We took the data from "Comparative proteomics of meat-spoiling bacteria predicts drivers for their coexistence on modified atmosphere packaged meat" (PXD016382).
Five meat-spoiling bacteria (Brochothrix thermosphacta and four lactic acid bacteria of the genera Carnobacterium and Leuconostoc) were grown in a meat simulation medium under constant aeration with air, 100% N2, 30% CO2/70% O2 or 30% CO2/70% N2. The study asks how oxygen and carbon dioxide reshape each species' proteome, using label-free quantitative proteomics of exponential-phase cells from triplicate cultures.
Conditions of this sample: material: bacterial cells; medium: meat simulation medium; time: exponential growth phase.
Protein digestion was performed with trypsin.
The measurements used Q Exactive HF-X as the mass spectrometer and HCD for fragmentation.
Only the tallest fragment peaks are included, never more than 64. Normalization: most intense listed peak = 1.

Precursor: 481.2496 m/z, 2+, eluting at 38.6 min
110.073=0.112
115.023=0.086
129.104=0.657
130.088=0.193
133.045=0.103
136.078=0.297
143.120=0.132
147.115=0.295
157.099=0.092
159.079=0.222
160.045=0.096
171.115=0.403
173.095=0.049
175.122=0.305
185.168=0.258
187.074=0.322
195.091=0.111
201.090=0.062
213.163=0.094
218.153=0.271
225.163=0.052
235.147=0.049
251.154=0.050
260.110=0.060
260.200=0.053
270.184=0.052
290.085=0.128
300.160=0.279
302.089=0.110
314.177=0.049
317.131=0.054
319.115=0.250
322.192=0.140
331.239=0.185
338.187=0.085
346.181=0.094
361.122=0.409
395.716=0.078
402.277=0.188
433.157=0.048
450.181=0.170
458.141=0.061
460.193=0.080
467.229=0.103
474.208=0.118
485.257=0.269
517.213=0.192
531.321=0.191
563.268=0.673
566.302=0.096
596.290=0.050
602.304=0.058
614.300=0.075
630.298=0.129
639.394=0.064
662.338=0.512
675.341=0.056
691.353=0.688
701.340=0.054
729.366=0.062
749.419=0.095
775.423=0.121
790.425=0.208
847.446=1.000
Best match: DALVIC(cam)DR (near certain, 99%)
Theoretical neutral mass: 960.4699 Da | Mass error: +15.4 ppm | From protein: Thymidylate kinase (tmk, A0AAW8R622) | Protein's organism: Carnobacterium divergens | Observed mass: 960.485 Da | Residues whose order the peaks leave open: D1-A2, C6-D7
Marked peaks:
563.268  y4
662.338  y5
187.074  b2
175.122  y1
300.160  b3
159.079  a2
450.181  y3
775.423  y6
133.045  immonium C(cam)
433.157  y3-NH3